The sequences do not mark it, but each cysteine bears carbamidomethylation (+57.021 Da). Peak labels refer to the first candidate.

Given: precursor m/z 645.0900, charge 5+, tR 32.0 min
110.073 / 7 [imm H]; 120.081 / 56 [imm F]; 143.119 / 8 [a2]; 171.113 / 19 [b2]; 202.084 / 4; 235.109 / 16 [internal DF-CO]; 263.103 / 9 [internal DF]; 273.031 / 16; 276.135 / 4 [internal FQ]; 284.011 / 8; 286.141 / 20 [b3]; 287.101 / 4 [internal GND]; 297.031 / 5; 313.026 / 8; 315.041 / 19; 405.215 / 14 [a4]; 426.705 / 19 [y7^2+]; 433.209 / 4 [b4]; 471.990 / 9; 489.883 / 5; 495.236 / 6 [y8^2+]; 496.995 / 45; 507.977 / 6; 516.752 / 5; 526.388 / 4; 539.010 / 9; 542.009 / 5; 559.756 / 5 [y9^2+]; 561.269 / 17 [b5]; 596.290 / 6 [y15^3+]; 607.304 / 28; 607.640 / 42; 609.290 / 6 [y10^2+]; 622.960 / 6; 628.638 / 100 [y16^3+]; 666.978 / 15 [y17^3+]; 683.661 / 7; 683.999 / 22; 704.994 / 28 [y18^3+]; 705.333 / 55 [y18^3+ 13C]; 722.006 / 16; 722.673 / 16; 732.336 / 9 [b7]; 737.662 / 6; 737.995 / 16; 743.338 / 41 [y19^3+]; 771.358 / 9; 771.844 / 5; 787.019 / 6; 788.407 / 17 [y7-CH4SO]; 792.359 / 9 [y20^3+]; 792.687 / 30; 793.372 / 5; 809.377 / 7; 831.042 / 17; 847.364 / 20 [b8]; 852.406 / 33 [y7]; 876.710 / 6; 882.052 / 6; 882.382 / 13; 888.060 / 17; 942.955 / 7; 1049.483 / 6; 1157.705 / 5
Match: VADFQGNDFDNDPNRGNQVEHPQM(+15.99)TFGR
Estimated confidence: very high
Other possibilities: n/a
Elemental formula: C135H197N43O48S | Monoisotopic mass: 3220.4017 Da | Mass error: +3.7 ppm | Bond coverage: 15 of 27 | Observed mass: 3220.414 Da

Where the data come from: Sample: Homo sapiens. Proteins were cut into peptides with trypsin. Ions fragmented via HCD.